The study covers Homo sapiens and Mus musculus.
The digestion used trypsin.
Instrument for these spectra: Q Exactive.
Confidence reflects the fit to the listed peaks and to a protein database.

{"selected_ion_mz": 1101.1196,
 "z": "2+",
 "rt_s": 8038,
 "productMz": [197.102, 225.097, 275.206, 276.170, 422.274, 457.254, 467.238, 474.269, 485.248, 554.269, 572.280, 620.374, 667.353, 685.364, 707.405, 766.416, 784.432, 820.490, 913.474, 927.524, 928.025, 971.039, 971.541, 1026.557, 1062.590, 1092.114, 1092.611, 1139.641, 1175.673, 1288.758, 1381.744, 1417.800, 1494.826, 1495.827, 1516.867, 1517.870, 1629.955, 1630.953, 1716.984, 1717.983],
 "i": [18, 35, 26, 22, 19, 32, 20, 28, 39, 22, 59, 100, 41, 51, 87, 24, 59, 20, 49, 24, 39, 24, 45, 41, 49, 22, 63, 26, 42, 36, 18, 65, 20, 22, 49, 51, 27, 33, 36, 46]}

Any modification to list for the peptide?
No, nothing to report.

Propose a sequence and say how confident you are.
FLSHSLVELLNQISPTFKK (prob. 99%)

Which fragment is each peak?
y2 = 275.206, y3 = 422.274, y5 = 620.374, y6 = 707.405, y7 = 820.490, y9 = 1062.590, y10 = 1175.673, y11 = 1288.758, y12 = 1417.800, y13 = 1516.867, y14 = 1629.955, y15 = 1716.984, y16(2+) = 927.524, y17(2+) = 971.039, b4 = 485.248, b5 = 572.280, b6 = 685.364, b7 = 784.432, b8 = 913.474, b9 = 1026.557, b10 = 1139.641, b12 = 1381.744, b13 = 1494.826, b4-H2O = 467.238, b5-H2O = 554.269, b6-H2O = 667.353, b7-H2O = 766.416, a4 = 457.254, precursor-H2O(2+) = 1092.114, precursor-NH3(2+) = 1092.611, internal SH-CO = 197.102, internal SH = 225.097, internal FK = 276.170, internal PTFK = 474.269, y16(2+) 13C = 928.025, y17(2+) 13C = 971.541, b13 13C = 1495.827, y13 13C = 1517.870, y14 13C = 1630.953, y15 13C = 1717.983

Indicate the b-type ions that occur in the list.
b4, b5, b6, b7, b8, b9, b10, b12 and b13.

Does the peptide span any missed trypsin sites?
Yes, 1; the enzyme did not cut after K18.

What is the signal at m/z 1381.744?
That peak, m/z 1381.744, is b12: the first 12 residues (FLSHSLVELLNQ), charge 1+.

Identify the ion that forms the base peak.
m/z: 620.374 | Ion: y5 | Description: the last 5 residues (PTFKK), charge 1+